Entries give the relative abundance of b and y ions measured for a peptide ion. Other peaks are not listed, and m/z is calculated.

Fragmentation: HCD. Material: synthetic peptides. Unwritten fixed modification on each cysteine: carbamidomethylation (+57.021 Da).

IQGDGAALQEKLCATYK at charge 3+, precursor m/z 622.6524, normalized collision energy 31
147.113:0.490 <y1>
242.150:0.530 <b2>
299.171:0.140 <b3>
310.176:0.300 <y2>
482.261:0.110 <y4>
556.291:0.050 <b11^2>
570.790:0.050 <y9^2>
613.294:0.150 <b7>
627.332:0.280 <y10^2>
642.292:0.120 <y5>
662.850:0.330 <y11^2>
698.369:0.110 <y12^2>
726.378:0.040 <b8>
726.879:0.360 <y13^2>
755.376:0.250 <y6>
784.393:0.130 <y14^2>
812.904:1.000 <y15^2>
854.437:0.050 <b9>
860.422:0.040 <b16^2>
876.933:0.150 <y16^2>
883.471:0.190 <y7>
983.479:0.040 <b10>
1012.513:0.220 <y8>
1140.572:0.220 <y9>
1253.656:0.130 <y10>
1324.693:0.090 <y11>

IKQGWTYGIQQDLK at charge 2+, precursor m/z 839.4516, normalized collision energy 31
147.113:0.340 <y1>
242.186:0.760 <b2>
260.197:0.670 <y2>
370.245:0.700 <b3>
375.224:0.230 <y3>
427.266:0.070 <b4>
503.282:0.320 <y4>
533.282:0.030 <y9^2>
613.346:0.270 <b5>
626.322:0.030 <y10^2>
631.341:0.530 <y5>
652.343:0.020 <b11^2>
709.857:0.450 <b12^2>
714.393:0.100 <b6>
718.862:0.090 <y12^2>
744.425:0.160 <y6>
766.399:0.020 <b13^2>
782.910:0.920 <y13^2>
801.446:0.850 <y7>
877.457:0.140 <b7>
934.478:0.130 <b8>
964.510:0.690 <y8>
1047.562:0.210 <b9>
1065.557:0.980 <y9>
1175.621:0.080 <b10>
1251.637:0.330 <y10>
1303.679:0.030 <b11>
1308.658:1.000 <y11>
1418.706:0.360 <b12>
1436.717:0.510 <y12>
1531.790:0.050 <b13>
1564.812:0.020 <y13>

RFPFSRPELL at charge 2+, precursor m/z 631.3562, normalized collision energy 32
132.102:0.412 <y1>
245.186:0.258 <y2>
304.177:0.247 <b2>
396.219:0.423 <b6^2>
471.281:0.155 <y4>
479.771:0.175 <y8^2>
509.267:0.794 <b8^2>
548.298:0.175 <b4>
565.809:0.289 <b9^2>
635.330:0.155 <b5>
958.536:1.000 <y8>
1105.604:0.691 <y9>

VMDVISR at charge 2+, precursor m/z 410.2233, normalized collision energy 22
175.119:0.020 <y1>
231.116:0.180 <b2>
262.151:0.030 <y2>
346.143:0.100 <b3>
360.689:0.050 <y6^2>
375.235:0.120 <y3>
445.212:0.020 <b4>
474.303:0.110 <y4>
589.330:1.000 <y5>
720.371:0.280 <y6>

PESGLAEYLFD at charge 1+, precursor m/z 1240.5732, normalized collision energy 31
227.103:1.000 <b2>
314.135:0.520 <b3>
371.156:0.450 <b4>
484.240:0.720 <b5>
555.277:0.850 <b6>
684.320:0.870 <b7>
847.383:0.940 <b8>
960.467:0.230 <b9>

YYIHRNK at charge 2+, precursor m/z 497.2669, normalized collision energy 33
147.113:0.231 <y1>
261.156:0.046 <y2>
277.662:0.215 <y4^2>
327.134:0.431 <b2>
334.204:0.338 <y5^2>
415.735:0.292 <y6^2>
417.257:0.215 <y3>
554.316:0.954 <y4>
577.277:0.031 <b4>
667.400:1.000 <y5>
733.378:0.031 <b5>
830.463:0.338 <y6>

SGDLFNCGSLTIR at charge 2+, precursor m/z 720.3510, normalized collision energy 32
145.061:0.100 <b2>
175.119:0.150 <y1>
260.088:0.990 <b3>
288.203:0.080 <y2>
373.172:0.180 <b4>
389.251:0.150 <y3>
403.713:0.010 <y7^2>
460.735:0.010 <y8^2>
502.335:0.090 <y4>
520.240:0.050 <b5>
534.269:0.020 <y9^2>
589.367:0.100 <y5>
634.283:0.020 <b6>
646.388:0.490 <y6>
794.314:0.020 <b7>
806.419:0.510 <y7>
920.462:1.000 <y8>
1067.530:0.670 <y9>
1180.614:0.040 <y10>
1295.641:0.010 <y11>

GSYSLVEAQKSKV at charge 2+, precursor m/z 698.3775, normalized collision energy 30
246.181:0.174 <y2>
308.124:0.130 <b3>
333.213:0.174 <y3>
395.156:0.348 <b4>
461.308:0.217 <y4>
501.303:0.087 <y9^2>
508.240:0.217 <b5>
544.819:0.304 <y10^2>
589.367:0.130 <y5>
607.309:0.087 <b6>
626.351:0.217 <y11^2>
639.838:0.130 <b12^2>
660.404:0.435 <y6>
736.351:0.043 <b7>
789.446:0.957 <y7>
807.388:0.087 <b8>
888.515:1.000 <y8>
1001.599:0.348 <y9>
1088.631:0.348 <y10>
1150.574:0.174 <b11>

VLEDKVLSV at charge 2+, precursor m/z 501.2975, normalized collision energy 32
118.086:0.310 <y1>
205.118:0.750 <y2>
213.160:1.000 <b2>
318.202:0.050 <y3>
342.202:0.070 <b3>
417.271:0.030 <y4>
442.758:0.040 <b8^2>
451.763:0.070 <y8^2>
457.229:0.070 <b4>
545.366:0.130 <y5>
585.324:0.970 <b5>
660.393:0.330 <y6>
684.393:0.220 <b6>
789.435:0.820 <y7>
797.477:0.130 <b7>
884.509:0.070 <b8>
902.519:0.230 <y8>

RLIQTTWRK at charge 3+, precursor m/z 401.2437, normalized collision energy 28
147.113:0.050 <y1>
245.150:0.040 <y3^2>
256.171:0.060 <b4^2>
270.192:0.460 <b2>
295.674:0.110 <y4^2>
303.214:0.080 <y2>
306.695:0.010 <b5^2>
346.198:0.070 <y5^2>
383.277:1.000 <b3>
410.227:0.010 <y6^2>
489.293:0.650 <y3>
511.335:0.430 <b4>
528.309:0.060 <b8^2>
590.341:0.600 <y4>
612.383:0.100 <b5>
691.389:0.510 <y5>
713.430:0.020 <b6>
819.447:0.060 <y6>

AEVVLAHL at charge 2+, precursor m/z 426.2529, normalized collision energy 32
132.102:0.400 <y1>
201.087:0.980 <b2>
269.161:1.000 <y2>
300.155:0.170 <b3>
340.198:0.510 <y3>
453.282:0.400 <y4>
552.350:0.390 <y5>
651.419:0.330 <y6>
720.404:0.060 <b7>

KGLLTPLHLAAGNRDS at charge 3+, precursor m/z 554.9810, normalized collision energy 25
106.050:0.090 <y1>
186.124:0.020 <b2>
299.208:0.030 <b3>
402.204:0.060 <y8^2>
412.292:0.050 <b4>
430.771:1.000 <b8^2>
470.733:0.220 <y9^2>
487.313:0.680 <b9^2>
491.221:0.030 <y4>
513.340:0.040 <b5>
522.832:0.450 <b10^2>
548.242:0.240 <y5>
558.350:0.290 <b11^2>
575.802:0.140 <y11^2>
619.279:0.400 <y6>
626.326:0.170 <y12^2>
682.868:0.110 <y13^2>
690.317:0.760 <y7>
723.476:0.300 <b7>
739.410:0.100 <y14^2>
767.920:0.590 <y15^2>
803.401:0.350 <y8>
860.535:0.090 <b8>

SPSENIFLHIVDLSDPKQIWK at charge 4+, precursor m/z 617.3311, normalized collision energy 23
185.092:0.115 <b2>
400.245:1.000 <y6^2>
664.864:0.077 <y11^2>
676.846:0.077 <b12^2>
689.386:0.077 <y17^3>
733.388:0.038 <b13^2>
761.411:0.308 <y19^3>
834.417:0.346 <b15^2>